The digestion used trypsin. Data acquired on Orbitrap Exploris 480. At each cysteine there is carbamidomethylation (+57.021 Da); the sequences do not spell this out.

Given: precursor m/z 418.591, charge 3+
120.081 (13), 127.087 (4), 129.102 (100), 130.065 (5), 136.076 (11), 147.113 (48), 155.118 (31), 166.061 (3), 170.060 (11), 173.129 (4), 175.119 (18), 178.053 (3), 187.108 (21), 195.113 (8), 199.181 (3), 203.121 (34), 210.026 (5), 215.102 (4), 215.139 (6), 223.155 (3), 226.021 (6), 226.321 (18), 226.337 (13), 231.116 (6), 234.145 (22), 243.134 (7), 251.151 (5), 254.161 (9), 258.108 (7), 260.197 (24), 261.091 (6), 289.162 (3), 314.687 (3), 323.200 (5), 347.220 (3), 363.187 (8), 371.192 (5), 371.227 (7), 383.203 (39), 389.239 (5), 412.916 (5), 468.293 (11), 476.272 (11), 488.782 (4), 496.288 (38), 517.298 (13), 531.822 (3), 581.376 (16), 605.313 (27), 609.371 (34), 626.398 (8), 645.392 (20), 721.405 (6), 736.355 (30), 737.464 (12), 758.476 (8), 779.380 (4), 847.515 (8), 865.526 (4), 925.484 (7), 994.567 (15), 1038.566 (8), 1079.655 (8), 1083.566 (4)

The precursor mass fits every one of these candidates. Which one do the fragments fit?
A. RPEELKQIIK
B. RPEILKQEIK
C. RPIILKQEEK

Answer: B
Tally of matched b and y ions: 5 for A, 14 for B and 2 for C.

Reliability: 99%
Marked peaks: [(129.102, "y1-H2O"), (147.113, "y1"), (254.161, "b2"), (260.197, "y2"), (314.687, "y5-NH3++"), (323.200, "y5++"), (371.192, "int(QEI)"), (371.227, "y3-H2O"), (383.203, "b3"), (389.239, "y3"), (412.916, "precursor-NH3+++"), (468.293, "a4"), (488.782, "b8-H2O++"), (496.288, "b4"), (517.298, "y4"), (581.376, "a5"), (609.371, "b5"), (645.392, "y5"), (737.464, "b6"), (758.476, "y6"), (847.515, "b7-H2O"), (865.526, "b7"), (994.567, "b8"), (1079.655, "y9-H2O")]
Likely co-fragmented peptide: VMELESK (2+), giving b2 231.116, y2 234.145, y3 363.187, y4 476.272, y5 605.313, y6 736.355